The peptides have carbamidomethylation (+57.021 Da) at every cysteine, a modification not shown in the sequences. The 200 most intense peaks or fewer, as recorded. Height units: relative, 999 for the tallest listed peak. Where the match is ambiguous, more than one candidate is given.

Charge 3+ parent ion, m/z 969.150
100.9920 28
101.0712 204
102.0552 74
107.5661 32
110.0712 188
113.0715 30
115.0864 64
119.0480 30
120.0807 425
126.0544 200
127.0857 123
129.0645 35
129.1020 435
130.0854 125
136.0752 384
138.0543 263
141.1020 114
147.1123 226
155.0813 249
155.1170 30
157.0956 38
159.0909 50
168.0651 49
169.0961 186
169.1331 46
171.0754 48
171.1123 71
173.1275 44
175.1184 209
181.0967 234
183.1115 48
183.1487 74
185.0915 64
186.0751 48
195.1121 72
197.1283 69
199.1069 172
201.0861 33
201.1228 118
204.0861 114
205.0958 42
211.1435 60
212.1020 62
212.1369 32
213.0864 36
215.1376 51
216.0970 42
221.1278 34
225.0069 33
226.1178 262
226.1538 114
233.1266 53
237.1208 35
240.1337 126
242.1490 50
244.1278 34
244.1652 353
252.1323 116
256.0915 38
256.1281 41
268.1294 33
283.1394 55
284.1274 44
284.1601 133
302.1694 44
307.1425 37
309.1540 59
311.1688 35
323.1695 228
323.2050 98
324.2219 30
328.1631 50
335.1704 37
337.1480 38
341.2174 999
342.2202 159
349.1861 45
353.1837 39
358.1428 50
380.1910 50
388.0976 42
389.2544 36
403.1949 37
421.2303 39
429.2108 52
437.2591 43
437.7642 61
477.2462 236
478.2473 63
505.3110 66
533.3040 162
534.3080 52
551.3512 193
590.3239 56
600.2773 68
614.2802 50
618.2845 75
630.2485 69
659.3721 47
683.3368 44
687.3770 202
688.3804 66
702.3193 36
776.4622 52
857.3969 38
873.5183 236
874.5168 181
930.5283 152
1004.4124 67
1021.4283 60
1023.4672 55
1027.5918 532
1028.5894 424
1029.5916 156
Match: GPQSNYGGPYPAAPTFGSQPGPPQPLPPK as its M+1 isotope (confidence 0.90)
Monoisotopic mass: 2903.4242 Da | Source protein: Protein transport protein Sec24C (SEC24C, P53992) | Protein positions: 291-319 | Neutral mass: 2904.428 Da (M+1 peak) | Residues whose order the peaks leave open: G1-P2, S4-Y10, P11-Q19, P20-G21, P23-Q24, P25-L26
Matched peaks: 341.22 -> y3, 1027.59 -> y10, 129.10 -> y1-H2O, 120.08 -> imm F, 1028.59 -> y10 iso1, 136.08 -> imm Y, 244.17 -> y2, 155.08 -> b2, 873.52 -> y8, 477.25 -> internal PGPPQ, 323.17 -> internal PPQ, 147.11 -> y1, 101.07 -> imm Q, 551.35 -> y5, 874.52 -> y8 iso1, 533.30 -> internal PPQPL, 342.22 -> y3 iso1, 1029.59 -> y10 iso2, 240.13 -> internal PAA, 130.09 -> y1-NH3, 127.09 -> a2, 252.13 -> internal PGP, 226.15 -> y2-H2O, 323.21 -> y3-H2O, 618.28 -> internal PTFGSQ, 171.11 -> y3(2+), 630.25 -> b6-NH3, 1004.41 -> b10-NH3, 478.25 -> internal PGPPQ iso1, 212.10 -> internal GGP, 437.76 -> y8(2+) iso1, 1021.43 -> b10, 283.14 -> b3, 429.21 -> internal PYPA, 776.46 -> y7, 534.31 -> internal PPQPL iso1, 380.19 -> internal QPGP, 349.19 -> internal PGPP, 437.26 -> y8(2+), 403.19 -> internal YPAA

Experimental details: The analysed material came from Homo sapiens. Sample conditions: strain: HUVEC (primary human umbilical vein endothelial cells); material: endothelial cells; treatment: interleukin 1-beta; extract: cytoplasmic fraction; method: Q Exactive, data-dependent acquisition, label-free. Proteins were cut into peptides with trypsin. The peptide ions were fragmented by HCD.